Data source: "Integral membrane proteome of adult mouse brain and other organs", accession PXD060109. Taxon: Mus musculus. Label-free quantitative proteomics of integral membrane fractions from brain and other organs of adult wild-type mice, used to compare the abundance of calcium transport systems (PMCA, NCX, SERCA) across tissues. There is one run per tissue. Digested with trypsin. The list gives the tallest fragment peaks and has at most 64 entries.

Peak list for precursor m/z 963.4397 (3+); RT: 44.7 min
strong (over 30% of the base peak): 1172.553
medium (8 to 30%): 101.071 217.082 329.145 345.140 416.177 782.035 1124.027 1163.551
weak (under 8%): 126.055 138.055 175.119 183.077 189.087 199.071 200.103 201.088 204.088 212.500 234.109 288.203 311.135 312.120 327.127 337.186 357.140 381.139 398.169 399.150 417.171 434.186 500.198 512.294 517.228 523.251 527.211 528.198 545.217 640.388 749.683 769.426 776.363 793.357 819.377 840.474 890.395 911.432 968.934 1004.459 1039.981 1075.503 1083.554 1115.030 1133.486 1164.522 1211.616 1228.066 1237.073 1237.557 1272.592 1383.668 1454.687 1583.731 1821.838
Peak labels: y1 (175.119) | y2 (288.203) | y4 (512.294) | y5 (640.388) | y6 (769.426) | y7 (840.474) | y9 (1083.554) | y10 (1211.616) | y12 (1383.668) | y13 (1454.687) | y14 (1583.731) | y16 (1821.838) | y16^2 (911.432) | y17^2 (968.934) | y18^2 (1004.459) | y19^2 (1039.981) | y20^2 (1075.503) | y21^2 (1124.027) | y22^2 (1172.553) | y23^2 (1237.073) | y24^2 (1272.592) | b2 (217.082) | b3 (345.140) | b4 (416.177) | b5 (545.217) | y21-18^2 (1115.030) | y22-18^2 (1163.551) | y23-18^2 (1228.066) | b2-18 (199.071) | b3-18 (327.127) | b4-18 (398.169) | b4-17 (399.150) | b5-18 (527.211) | b5-17 (528.198) | a2 (189.087) | a5 (517.228) | internal AE-18 (183.077) | internal QA (200.103) | internal AE (201.088) | internal EQA-18 (311.135) | internal EQA (329.145) | internal PPAA (337.186) | internal PPAAAD (523.251) | Q immonium (101.071)
Suggested sequence: SEQAEPPAAADTHEAGDQNEAEKSHLR - confident
Formula: C117H182N38O48
Calculated mass: 2887.2969 Da
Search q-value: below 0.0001
Protein: Na(+)/H(+) exchange regulatory cofactor NHE-RF1 (Nherf1, P70441)
Protein's organism: Mus musculus